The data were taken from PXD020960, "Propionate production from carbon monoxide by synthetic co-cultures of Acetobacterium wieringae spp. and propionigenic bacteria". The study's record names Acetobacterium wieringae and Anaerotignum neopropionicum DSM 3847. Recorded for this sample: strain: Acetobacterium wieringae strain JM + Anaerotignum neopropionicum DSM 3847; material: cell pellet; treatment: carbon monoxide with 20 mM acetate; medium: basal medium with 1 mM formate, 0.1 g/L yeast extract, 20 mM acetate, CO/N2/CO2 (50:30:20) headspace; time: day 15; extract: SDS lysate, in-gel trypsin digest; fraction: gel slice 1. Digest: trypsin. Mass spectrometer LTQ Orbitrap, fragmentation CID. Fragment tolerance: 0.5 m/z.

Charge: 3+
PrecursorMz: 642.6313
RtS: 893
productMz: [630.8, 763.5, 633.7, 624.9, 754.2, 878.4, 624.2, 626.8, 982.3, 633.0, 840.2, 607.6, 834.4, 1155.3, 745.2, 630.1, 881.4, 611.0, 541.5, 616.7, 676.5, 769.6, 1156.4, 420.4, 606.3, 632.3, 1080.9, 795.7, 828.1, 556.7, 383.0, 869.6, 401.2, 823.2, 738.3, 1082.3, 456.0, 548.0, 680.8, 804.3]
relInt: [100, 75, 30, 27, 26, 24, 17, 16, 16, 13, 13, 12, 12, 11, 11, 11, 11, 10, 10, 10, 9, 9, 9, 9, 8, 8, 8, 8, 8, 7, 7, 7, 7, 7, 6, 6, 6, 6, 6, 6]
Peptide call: GLTEPSAGTDSSM[Oxidation]QQTTAK
Confidence: 0.99
Other contenders: nothing close
PTMs: oxidation on M13; Molecular formula: C76H128N22O34S; Intensity explained: 35%; Protein match: Acyl-CoA dehydrogenase (acdA_2, A0A136WB49); Protein's organism: Anaerotignum neopropionicum; Termini: one end was not made by the enzyme
Interpreted peaks: 420.4 y4 | 676.5 y6 | 823.2 y7 | 556.7 y10(2+) | 607.6 y11(2+) | 763.5 y15(2+) | 828.1 y16(2+) | 878.4 y17(2+) | 401.2 b4 | 804.3 b16(2+) | 626.8 y12-H2O(2+) | 869.6 y17-H2O(2+) | 616.7 b13-H2O(2+) | 680.8 b14-H2O(2+) | 881.4 b18-H2O(2+)